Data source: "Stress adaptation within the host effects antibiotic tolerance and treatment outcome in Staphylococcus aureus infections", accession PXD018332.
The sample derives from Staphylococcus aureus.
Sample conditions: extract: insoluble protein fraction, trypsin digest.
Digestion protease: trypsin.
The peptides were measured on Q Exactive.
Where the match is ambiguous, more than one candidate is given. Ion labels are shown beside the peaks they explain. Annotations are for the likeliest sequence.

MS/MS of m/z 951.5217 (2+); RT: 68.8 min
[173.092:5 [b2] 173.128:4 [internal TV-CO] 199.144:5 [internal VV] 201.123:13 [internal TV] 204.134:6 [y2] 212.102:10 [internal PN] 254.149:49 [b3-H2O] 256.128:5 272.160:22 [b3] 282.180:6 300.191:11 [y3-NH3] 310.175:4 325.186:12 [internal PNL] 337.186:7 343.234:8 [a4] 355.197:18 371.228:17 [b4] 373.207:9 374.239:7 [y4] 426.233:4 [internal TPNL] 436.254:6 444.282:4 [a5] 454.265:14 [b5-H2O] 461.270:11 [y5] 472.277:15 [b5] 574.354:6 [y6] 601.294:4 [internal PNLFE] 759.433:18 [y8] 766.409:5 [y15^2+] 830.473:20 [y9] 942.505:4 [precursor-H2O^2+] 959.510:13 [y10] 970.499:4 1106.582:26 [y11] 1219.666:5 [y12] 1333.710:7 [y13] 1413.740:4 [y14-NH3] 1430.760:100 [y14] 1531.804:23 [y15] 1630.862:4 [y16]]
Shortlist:
1. ATVVTPNLFEAGQLSGLGK (confident)
Modifications: none
Formula: C85H140N22O27
Calculated mass: 1901.0258 Da
Precursor mass error: +1.6 ppm
Bond coverage: 14 of 18
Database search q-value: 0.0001
Order not fixed by the main ion series: A1-T2, G12-Q13, G16-L17, G18-K19